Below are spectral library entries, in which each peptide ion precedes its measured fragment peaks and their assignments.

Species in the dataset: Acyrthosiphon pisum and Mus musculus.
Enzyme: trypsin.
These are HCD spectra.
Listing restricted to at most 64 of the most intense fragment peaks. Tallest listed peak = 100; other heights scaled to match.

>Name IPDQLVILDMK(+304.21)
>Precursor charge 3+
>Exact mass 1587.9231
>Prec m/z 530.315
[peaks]
110.071:4; 120.081:5; 136.076:7; 171.076:10; 175.119:4; 178.053:3; 199.181:5 int(IL-CO); 201.123:5 int(LD-CO); 210.025:5; 211.108:3
213.087:7 int(PD); 215.139:5; 219.080:10; 227.175:4 int(IL); 229.118:11 int(LD); 230.170:9; 242.150:3 int(QL); 244.093:4 int(DQ); 280.129:8; 291.684:3 y_2++
298.140:12; 302.171:5; 305.214:9 tag ion; 316.150:3; 319.257:3; 326.171:3 b_3; 341.146:36 int(PDQ); 342.202:3 int(ILD); 343.197:3; 357.177:3 int(DQL)
381.720:5; 388.288:7; 392.247:4; 426.235:9 a_4; 436.219:3 b_4-H2O; 437.202:4 b_4-NH3; 450.317:5; 451.320:100 y_1; 454.230:54 b_4; 461.305:3
508.276:3; 508.341:3; 512.296:4; 525.303:11; 536.271:6; 539.319:16 a_5; 553.298:44 int(PDQLV); 567.313:30 b_5; 582.360:45 y_2; 621.360:4
638.387:17 a_6; 649.354:6 b_6-NH3; 666.382:57 b_6; 671.404:3; 679.377:8 y_3-H2O; 697.387:51 y_3; 704.370:4; 705.373:26; 751.471:5 a_7; 768.457:3
779.465:16 b_7; 792.463:4 y_4-H2O; 810.471:9 y_4; 818.457:10
Reliability: 99%

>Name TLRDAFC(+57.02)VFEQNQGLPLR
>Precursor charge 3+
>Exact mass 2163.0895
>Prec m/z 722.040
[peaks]
110.071:19; 116.016:4; 120.081:100 Imm-F; 136.076:9; 158.092:3 y_1-NH3; 175.119:32 y_1; 183.149:8 int(LP-CO); 187.144:5 a_2; 210.025:3; 211.144:5 int(LP)
215.139:3 b_2; 226.082:5; 230.170:4; 232.111:5; 240.098:6; 243.109:6 int(QN); 249.123:6 int(FE-CO); 277.118:8 int(FE); 288.203:4 y_2; 305.214:5
337.114:3; 338.692:8; 354.141:4; 361.203:4; 368.229:19 y_3-NH3; 385.256:57 y_3; 411.163:4; 418.708:4; 432.705:4 b_7++; 451.320:13
467.264:3; 486.268:5 b_4; 489.336:4; 498.340:8 y_4; 555.361:39 y_5; 557.304:8 b_5; 560.373:6; 611.351:5; 666.393:7 y_6-NH3; 676.378:10 a_6
683.420:19 y_6; 704.373:31 b_6; 720.384:4; 773.394:28; 780.436:6 y_7-NH3; 797.463:31 y_7; 836.408:13 a_7; 864.403:38 b_7; 891.463:3; 908.495:16 y_8-NH3
925.522:26 y_8; 935.477:44 a_8; 961.481:3; 963.472:33 b_8; 1019.527:4; 1036.554:5 y_9-H2O; 1037.542:9 y_9-NH3; 1054.564:20 y_9; 1082.546:13 precursor++; 1110.541:12 b_9
1184.608:6 y_10-NH3; 1201.633:16 y_10; 1211.589:9 a_10; 1239.584:12 b_10
Reliability: 99%